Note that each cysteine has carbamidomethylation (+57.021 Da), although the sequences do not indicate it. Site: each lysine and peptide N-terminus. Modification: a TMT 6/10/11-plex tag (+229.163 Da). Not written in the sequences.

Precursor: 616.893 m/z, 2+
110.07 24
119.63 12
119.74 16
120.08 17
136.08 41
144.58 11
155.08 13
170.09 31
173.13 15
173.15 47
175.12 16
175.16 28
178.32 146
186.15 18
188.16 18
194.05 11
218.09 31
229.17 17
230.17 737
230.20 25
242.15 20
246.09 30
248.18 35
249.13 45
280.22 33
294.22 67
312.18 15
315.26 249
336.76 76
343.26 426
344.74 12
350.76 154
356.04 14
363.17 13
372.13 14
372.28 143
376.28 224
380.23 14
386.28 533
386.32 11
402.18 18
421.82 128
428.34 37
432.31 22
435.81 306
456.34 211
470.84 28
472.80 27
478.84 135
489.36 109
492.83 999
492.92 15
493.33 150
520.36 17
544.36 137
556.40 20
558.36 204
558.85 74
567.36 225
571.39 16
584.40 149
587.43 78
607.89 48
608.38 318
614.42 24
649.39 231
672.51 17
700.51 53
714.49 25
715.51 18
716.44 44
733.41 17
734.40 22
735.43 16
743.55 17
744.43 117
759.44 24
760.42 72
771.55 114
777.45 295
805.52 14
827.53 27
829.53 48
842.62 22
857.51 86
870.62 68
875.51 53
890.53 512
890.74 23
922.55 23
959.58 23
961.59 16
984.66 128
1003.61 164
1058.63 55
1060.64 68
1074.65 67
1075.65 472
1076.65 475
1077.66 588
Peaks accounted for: 230.17 [intact tag], 242.15 [internal-GAI], 315.26 [a1], 343.26 [b1], 376.28 [y1], 428.34 [a2], 456.34 [b2], 489.36 [y2], 607.89 [parent-H2O^2+], 608.38 [parent-NH3^2+], 716.44 [a5], 744.43 [b5], 760.42 [y5-NH3], 777.45 [y5], 857.51 [b6], 890.53 [y6]
Plausible peptides: {"LLCGAIK": "60%"}
Neutral mass: 1231.771 Da

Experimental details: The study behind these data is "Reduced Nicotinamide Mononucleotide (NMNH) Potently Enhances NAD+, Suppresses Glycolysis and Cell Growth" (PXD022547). organism=Homo sapiens. Recorded for this sample: material: cultured cells. The protease used was trypsin. Mass spectrometer: Orbitrap Fusion Lumos. Fragmentation method: HCD.